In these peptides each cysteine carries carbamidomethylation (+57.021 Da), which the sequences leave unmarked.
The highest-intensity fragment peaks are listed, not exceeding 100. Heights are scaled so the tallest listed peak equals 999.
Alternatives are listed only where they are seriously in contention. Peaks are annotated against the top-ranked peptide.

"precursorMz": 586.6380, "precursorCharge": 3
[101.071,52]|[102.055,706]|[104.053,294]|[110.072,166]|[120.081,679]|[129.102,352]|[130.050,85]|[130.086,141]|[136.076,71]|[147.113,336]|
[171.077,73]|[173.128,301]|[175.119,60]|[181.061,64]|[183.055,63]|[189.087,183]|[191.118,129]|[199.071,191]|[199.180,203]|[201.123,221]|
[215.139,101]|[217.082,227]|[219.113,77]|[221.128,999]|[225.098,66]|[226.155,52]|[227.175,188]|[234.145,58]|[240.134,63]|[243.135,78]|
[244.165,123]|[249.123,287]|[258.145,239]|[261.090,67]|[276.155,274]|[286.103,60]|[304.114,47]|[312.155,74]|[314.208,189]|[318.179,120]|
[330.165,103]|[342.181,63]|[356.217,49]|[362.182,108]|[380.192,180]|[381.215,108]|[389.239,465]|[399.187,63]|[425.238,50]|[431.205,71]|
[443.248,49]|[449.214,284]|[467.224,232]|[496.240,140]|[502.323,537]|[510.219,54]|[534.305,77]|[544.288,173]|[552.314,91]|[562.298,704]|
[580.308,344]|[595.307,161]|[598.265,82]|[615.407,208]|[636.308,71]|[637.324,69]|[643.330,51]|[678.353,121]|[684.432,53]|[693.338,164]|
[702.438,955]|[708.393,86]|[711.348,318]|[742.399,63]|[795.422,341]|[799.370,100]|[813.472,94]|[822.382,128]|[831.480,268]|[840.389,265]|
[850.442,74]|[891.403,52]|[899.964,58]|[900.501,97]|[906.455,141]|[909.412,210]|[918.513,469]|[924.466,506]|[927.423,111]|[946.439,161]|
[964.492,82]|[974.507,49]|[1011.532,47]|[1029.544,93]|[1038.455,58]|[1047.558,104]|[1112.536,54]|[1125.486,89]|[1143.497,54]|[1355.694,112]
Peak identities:
| m/z | ion |
|---|---|
| 147.11 | y1 |
| 276.16 | y2 |
| 389.24 | y3 |
| 502.32 | y4 |
| 615.41 | y5 |
| 702.44 | y6 |
| 831.48 | y7 |
| 918.51 | y8 |
| 1047.56 | y9 |
| 243.14 | b2 |
| 380.19 | b3 |
| 467.22 | b4 |
| 580.31 | b5 |
| 711.35 | b6 |
| 840.39 | b7 |
| 927.42 | b8 |
| 1143.50 | b10 |
| 129.10 | y1-H2O |
| 130.09 | y1-NH3 |
| 258.15 | y2-H2O |
| 684.43 | y6-H2O |
| 813.47 | y7-H2O |
| 900.50 | y8-H2O |
| 1029.54 | y9-H2O |
| 362.18 | b3-H2O |
| 449.21 | b4-H2O |
| 562.30 | b5-H2O |
| 693.34 | b6-H2O |
| 822.38 | b7-H2O |
| 909.41 | b8-H2O |
| 1038.46 | b9-H2O |
| 1125.49 | b10-H2O |
| 102.06 | a1 |
| 215.14 | a2 |
| 552.31 | a5 |
| 173.13 | int. SL-CO |
| 189.09 | int. ES-CO |
| 199.07 | int. ES-H2O |
| 199.18 | int. LL-CO |
| 201.12 | int. SL |
| 217.08 | int. ES |
| 225.10 | int. HS |
| 227.18 | int. LL |
| 261.09 | int. ME |
| 286.10 | int. SES-H2O |
| 304.11 | int. SES |
| 312.16 | int. ESL-H2O |
| 314.21 | int. SLL |
| 330.17 | int. ESL |
| 356.22 | int. LLE |
| 443.25 | int. ESLL |
| 104.05 | M immonium |
| 110.07 | H immonium |
Ranked matches:
1) EIHSLMESESLLLEK (prob. 0.99)
Mods: none | Matched intensity: 65% | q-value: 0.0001 | Protein's organism: Homo sapiens
Likely also present: TFESLVDFSK, 2+, precursor 586.80. Ions: y2 234.15, b2 249.12, y3 381.22, y4 496.24, y5 595.31, y6 708.39, y7 795.42, y8 924.47

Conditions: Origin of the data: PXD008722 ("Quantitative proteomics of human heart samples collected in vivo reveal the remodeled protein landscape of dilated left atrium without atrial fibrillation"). The origin of the sample is Homo sapiens. Protein digestion was performed with trypsin. Instrument = Q Exactive; fragmentation = HCD.